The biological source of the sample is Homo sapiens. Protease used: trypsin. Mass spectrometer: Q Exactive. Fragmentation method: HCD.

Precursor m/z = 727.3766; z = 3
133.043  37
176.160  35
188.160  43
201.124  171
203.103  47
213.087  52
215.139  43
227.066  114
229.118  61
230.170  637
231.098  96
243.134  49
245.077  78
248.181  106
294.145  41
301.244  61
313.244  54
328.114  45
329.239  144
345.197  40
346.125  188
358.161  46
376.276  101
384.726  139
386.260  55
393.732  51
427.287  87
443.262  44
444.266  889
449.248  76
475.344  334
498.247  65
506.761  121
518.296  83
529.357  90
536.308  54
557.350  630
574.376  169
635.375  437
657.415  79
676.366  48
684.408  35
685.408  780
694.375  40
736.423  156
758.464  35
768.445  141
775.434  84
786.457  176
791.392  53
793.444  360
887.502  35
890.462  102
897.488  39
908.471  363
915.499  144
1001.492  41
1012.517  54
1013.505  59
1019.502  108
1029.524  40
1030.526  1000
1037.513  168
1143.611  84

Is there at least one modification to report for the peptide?
Reportable modification: yes; a TMT 6/10/11-plex tag on the N-terminus, carbamidomethylation on C13 and a TMT 6/10/11-plex tag on K14.

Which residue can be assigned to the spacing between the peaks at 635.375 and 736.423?
Gap: 101.048 | Match: threonine (T) | Residue mass: 101.048

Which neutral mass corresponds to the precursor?
2179.108 Da, which is the difference m/z − 1.00728 multiplied by 3.

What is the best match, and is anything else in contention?
(+229.16)-VDIQTEDLEDGTC(+57.02)K(+229.16)V [0.99]

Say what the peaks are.
133.043: C(cam) immonium | 201.124: DI-CO internal | 203.103: TE-CO internal | 213.087: TE-H2O internal | 215.139: LE-CO internal | 227.066: ED-H2O internal | 229.118: DI internal | 230.170: intact tag | 231.098: TE internal | 243.134: LE internal | 245.077: ED internal | 301.244: a1 | 328.114: TED-H2O internal | 329.239: b1 | 346.125: TED internal | 358.161: EDL internal | 444.266: b2 | 475.344: y2 | 518.296: C(+57.02)K(+229.16) internal | 529.357: a3 | 557.350: b3 | 635.375: y3 | 657.415: a4 | 676.366: GTC(+57.02)K(+229.16) internal | 685.408: b4 | 736.423: y4 | 758.464: a5 | 768.445: b5-H2O | 775.434: y5-H2O | 786.457: b5 | 793.444: y5 | 887.502: a6 | 890.462: y6-H2O | 897.488: b6-H2O | 908.471: y6 | 915.499: b6 | 1012.517: b7-H2O | 1013.505: b7-NH3 | 1019.502: y7-H2O | 1030.526: b7 | 1037.513: y7 | 1143.611: b8

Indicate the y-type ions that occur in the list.
y2, y3, y4, y5, y6 and y7.

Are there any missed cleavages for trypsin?
The sequence shows 1: after K14.